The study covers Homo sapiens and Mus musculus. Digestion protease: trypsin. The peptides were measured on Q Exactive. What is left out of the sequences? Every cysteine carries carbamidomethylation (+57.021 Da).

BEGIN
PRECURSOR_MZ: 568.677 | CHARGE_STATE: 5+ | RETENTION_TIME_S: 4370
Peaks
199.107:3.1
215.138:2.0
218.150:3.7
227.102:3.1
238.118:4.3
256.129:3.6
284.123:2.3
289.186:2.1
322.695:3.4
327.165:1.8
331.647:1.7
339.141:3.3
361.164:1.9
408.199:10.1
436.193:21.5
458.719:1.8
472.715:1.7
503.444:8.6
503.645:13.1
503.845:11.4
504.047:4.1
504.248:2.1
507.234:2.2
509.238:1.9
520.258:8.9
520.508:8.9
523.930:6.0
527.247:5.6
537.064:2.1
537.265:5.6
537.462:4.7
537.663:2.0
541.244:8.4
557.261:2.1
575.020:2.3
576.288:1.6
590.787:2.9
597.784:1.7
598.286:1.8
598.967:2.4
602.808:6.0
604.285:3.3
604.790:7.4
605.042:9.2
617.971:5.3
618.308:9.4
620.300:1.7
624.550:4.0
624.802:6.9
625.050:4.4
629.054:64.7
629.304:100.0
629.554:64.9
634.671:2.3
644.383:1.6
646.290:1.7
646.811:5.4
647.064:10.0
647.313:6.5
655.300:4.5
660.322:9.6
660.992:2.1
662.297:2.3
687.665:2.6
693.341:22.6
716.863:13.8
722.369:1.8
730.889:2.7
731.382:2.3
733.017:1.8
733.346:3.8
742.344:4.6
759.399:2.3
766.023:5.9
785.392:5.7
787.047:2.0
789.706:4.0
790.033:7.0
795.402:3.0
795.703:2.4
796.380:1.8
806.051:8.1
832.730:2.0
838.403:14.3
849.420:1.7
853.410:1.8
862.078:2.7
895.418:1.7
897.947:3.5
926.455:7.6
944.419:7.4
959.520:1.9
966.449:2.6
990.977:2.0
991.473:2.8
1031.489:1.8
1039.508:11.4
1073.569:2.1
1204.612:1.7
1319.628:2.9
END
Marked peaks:
  218.150 y2 +AK
  289.186 y3 +A
  644.383 y6 +RAQ
  322.695 y6++
  959.520 y9 +SLD
  1073.569 y10 +N
  1204.612 y11 +M
  602.808 y11++
  1319.628 y12 +D
  660.322 y12++
  716.863 y13++ +L
  785.392 y14++ +H
  523.930 y14+++
  849.420 y16++ +GA
  897.947 y17++ +P
  598.967 y17+++
  926.455 y18++ +G
  617.971 y18+++
  990.977 y19++ +E
  660.992 y19+++
  1039.508 y20++ +P
  693.341 y20+++
  787.047 y23+++ +SGH
  806.051 y24+++ +G
  838.403 y25+++ +P
  862.078 y26+++ +A
  537.064 y27^5 +P
  256.129 b3 +ASP
  327.165 b4 +A
  238.118 b3-H2O
  284.123 int. PEG
  339.141 int. GSGH
  436.193 int. PGSGH
  509.238 int. PEGPGA
  537.265 y27^5 13C
  537.462 y27^5 13C2
  537.663 y27^5 13C3
  618.308 y18+++ 13C
  991.473 y19++ 13C
Call: ASPAPGSGHPEGPGAHLDMNSLDRAQAAK (secure, 99%)
Mods: none
Organism: Homo sapiens
Measured neutral mass: 2838.349 Da